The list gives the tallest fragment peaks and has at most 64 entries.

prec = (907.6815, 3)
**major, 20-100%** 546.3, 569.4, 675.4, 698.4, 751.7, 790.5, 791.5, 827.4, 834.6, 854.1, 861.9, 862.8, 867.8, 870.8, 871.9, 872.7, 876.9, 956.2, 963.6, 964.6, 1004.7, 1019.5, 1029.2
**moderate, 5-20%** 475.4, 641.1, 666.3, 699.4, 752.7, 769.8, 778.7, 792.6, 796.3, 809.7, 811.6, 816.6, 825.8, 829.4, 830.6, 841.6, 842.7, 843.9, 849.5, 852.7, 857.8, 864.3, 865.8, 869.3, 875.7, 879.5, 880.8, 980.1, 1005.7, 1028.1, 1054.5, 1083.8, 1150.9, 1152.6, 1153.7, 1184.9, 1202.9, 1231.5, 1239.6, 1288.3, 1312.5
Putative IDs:
* GDLS[Phospho]DVEEEEEEEM[Oxidation]DVDEATGAVK, high
Modifications: phosphorylation on S4 and oxidation on M14; Calculated monoisotopic mass: 2720.0419 Da; Explained intensity: 44%; Bond coverage: 13 of 23
Annotation: 475.4 -> y_5, 546.3 -> y_6, 675.4 -> y_7, 790.5 -> y_8, 1004.7 -> y_10, 641.1 -> y_12++, 769.8 -> y_14++, 834.6 -> y_15++, 963.6 -> y_17++, 1028.1 -> y_18++, 796.3 -> b_7, 1054.5 -> b_9, 1312.5 -> b_11, 1202.9 -> b_21++, 1288.3 -> b_23++, 569.4 -> b_6-H3PO4, 698.4 -> b_7-H3PO4, 827.4 -> b_8-H3PO4, 867.8 -> b_15-H3PO4++, 699.4 -> b_7-H3PO4 M+1, 791.5 -> y_8 M+1, 1005.7 -> y_10 M+1

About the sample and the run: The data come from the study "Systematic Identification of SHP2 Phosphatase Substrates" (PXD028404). Sample from Homo sapiens. The sample: strain: HEK293 SHP2 knockout; material: cells; genotype: SHP2 C459S/D425A substrate-trapping mutant; treatment: EGF; extract: global, PT66 phosphotyrosine antibody and PolyMAC enrichment. The proteins underwent trypsin digestion. Which instrument and fragmentation? LTQ Orbitrap Velos and CID. Expect fragment mass errors of up to 0.5 m/z.